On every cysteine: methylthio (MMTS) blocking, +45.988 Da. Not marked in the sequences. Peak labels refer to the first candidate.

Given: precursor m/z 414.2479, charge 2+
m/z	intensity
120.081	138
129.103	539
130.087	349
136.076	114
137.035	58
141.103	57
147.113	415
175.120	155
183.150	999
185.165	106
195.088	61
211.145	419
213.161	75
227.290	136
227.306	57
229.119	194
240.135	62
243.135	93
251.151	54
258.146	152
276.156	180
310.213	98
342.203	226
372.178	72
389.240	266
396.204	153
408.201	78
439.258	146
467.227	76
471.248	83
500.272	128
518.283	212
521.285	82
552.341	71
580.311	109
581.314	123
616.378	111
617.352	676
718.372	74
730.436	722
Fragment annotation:
y1+	147.113
y2+	276.156
y3+	389.240
y4+	518.283
y5+	617.352
y6+	730.436
b2+	211.145
b3+	310.213
b4+	439.258
b5+	552.341
y1-H2O+	129.103
y1-NH3+	130.087
y2-H2O+	258.146
y4-H2O+	500.272
a2+	183.150
LV-CO internal	185.165
LV internal	213.161
VE internal	229.119
EL internal	243.135
LVE internal	342.203
ELE internal	372.178
VELE internal	471.248
Possible sequences:
1. PLVELEK (99%)
Modifications: none | Molecular formula: C38H66N8O12 | Error: +1.5 ppm | Bond coverage: 6 of 6 | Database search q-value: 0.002 | Precursor neutral mass: 826.481 Da

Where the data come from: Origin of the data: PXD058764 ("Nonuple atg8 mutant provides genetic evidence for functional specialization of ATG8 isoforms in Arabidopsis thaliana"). Sample species: Arabidopsis thaliana. Enzyme: trypsin. Setup: Orbitrap Exploris 480, HCD.